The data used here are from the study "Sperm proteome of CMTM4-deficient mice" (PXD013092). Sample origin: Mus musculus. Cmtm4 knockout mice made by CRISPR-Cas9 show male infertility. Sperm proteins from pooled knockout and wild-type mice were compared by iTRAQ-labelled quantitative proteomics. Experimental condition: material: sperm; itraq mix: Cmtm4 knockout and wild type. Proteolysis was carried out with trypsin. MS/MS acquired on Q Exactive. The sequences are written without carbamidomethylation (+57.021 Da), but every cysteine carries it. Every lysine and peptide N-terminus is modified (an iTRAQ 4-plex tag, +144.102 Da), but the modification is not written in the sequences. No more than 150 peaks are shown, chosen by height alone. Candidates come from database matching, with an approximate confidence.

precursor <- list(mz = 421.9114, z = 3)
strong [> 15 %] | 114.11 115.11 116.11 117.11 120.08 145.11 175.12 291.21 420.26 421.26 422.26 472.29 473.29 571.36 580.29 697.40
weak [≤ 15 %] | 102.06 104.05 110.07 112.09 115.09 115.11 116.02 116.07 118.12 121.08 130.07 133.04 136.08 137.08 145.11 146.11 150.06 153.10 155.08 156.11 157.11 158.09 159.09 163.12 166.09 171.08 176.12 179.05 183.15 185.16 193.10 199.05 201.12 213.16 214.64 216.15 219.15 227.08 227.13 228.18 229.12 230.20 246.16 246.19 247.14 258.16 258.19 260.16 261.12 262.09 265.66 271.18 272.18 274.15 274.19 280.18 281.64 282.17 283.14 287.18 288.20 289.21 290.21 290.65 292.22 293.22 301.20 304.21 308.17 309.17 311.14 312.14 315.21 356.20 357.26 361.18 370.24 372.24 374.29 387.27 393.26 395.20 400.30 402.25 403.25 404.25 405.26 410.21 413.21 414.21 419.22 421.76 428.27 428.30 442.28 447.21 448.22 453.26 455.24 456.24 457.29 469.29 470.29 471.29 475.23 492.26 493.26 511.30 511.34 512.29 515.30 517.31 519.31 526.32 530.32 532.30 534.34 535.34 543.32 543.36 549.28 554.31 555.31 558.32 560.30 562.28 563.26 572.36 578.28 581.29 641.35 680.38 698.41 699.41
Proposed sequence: LVDVICEK [very strong, 99%]
Modifications: only the fixed ones; Elemental formula: C50[13C]6H98N12[15N]2O16S; Calculated monoisotopic mass: 1262.7148 Da; Mass error: -1.9 ppm; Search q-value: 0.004; Source protein: Ras-related protein Rab-3A (Rab3a, P63011); Position in protein: 179-186; Taxon: Mus musculus; Neutral mass: 1262.712 Da; Residues the ladder does not order: none
Peak assignments: 102.06 Imm-E, 114.11 tag reporter, 115.11 tag reporter, 115.11 tag reporter, 116.11 tag reporter, 117.11 tag reporter, 118.12 tag reporter M+1, 133.04 Imm-C(cam), 145.11 intact tag, 146.11 intact tag M+1, 185.16 int(VI-CO), 213.16 int(VI), 230.20 a1, 258.19 b1, 274.19 y1-NH3, 281.64 y3-H2O++, 290.65 y3++, 291.21 y1, 292.22 y1 M+1, 293.22 y1 M+2, 357.26 b2, 402.25 y2-H2O, 420.26 y2, 472.29 b3, 473.29 b3 M+1, 543.36 a4, 562.28 y3-H2O, 563.26 y3-NH3, 571.36 b4, 572.36 b4 M+1, 580.29 y3, 581.29 y3 M+1